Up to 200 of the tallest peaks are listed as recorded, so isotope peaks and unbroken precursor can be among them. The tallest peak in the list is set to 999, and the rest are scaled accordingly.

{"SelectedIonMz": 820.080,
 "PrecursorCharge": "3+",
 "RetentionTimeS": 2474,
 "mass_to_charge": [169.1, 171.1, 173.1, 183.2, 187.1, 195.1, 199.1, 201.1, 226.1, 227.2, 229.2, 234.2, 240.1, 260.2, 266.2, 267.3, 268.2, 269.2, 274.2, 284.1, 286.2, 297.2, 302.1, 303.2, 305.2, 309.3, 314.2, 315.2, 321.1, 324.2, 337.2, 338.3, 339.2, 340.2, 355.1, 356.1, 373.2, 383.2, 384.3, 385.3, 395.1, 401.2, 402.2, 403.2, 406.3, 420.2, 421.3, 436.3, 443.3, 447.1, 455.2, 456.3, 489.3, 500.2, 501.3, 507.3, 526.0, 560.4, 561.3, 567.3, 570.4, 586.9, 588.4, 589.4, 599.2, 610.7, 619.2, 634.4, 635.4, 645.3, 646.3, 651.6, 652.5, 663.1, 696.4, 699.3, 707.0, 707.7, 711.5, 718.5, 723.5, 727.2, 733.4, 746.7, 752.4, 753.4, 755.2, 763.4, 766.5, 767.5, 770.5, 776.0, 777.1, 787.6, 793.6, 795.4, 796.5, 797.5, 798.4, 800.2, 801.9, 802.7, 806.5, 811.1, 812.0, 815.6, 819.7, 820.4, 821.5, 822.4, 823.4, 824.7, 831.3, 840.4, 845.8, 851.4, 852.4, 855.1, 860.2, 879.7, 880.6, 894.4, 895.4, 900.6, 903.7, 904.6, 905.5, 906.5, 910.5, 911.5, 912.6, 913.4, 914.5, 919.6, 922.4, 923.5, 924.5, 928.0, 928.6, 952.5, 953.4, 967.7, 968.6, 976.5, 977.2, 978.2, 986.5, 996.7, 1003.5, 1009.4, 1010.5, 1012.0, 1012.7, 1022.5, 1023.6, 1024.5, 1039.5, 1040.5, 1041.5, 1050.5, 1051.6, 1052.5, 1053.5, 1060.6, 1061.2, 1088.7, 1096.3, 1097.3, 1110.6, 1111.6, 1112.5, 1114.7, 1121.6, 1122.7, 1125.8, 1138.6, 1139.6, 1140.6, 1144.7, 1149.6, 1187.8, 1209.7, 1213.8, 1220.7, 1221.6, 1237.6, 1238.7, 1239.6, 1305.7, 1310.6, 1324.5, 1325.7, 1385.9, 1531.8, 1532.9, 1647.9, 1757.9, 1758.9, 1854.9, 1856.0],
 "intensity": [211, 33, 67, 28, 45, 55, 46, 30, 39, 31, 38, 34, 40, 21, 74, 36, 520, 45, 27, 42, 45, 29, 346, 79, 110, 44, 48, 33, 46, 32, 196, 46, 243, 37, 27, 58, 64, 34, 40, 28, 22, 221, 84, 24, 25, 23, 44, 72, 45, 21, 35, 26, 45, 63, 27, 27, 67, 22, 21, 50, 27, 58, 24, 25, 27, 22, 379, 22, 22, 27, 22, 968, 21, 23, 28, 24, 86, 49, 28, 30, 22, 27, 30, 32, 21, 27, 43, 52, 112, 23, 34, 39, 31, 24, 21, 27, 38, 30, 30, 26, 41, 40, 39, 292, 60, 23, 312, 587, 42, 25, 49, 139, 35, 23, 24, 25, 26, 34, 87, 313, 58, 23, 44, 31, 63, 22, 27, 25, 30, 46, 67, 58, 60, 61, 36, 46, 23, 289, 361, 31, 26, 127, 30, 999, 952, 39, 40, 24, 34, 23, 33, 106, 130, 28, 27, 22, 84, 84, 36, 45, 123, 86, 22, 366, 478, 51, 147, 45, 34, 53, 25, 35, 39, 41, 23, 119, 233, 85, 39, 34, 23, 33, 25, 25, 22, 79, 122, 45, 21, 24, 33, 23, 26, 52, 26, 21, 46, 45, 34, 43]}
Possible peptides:
1. (fo)-AAPAPAPPPEPERPKEVEFDASK 0.65
Assignments: 171.1 (b2); 234.2 (y2); 268.2 (b3); 305.2 (y3); 339.2 (b4); 420.2 (y4); 436.3 (b5); 507.3 (b6); 567.3 (y5); 619.2 (y16³⁺); 651.6 (y17³⁺); 696.4 (y6); 766.5 (y13²⁺); 795.4 (y7); 879.7 (y15²⁺); 928.0 (y16²⁺); 967.7 (y17-H2O²⁺); 976.5 (y17²⁺); 1012.0 (y18²⁺); 1051.6 (y19-H2O²⁺); 1060.6 (y19²⁺); 1096.3 (y20²⁺); 1149.6 (y10); 1305.7 (y11); 1531.8 (y13); 1532.9 (y13+i); 1757.9 (y15); 1758.9 (y15+i); 1854.9 (y16); 1856.0 (y16+i)

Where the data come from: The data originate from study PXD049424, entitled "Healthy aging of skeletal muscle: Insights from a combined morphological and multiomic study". The sample was sourced from Homo sapiens. Recorded for this sample: material: skeletal muscle biopsy; clinical group: healthy (no neuromuscular disorder); extract: whole tissue protein lysate, tryptic digest. Protease used: trypsin. Spectra were recorded on Orbitrap Fusion Lumos using HCD fragmentation. Fragment masses are of low resolution, good to about 0.5 m/z.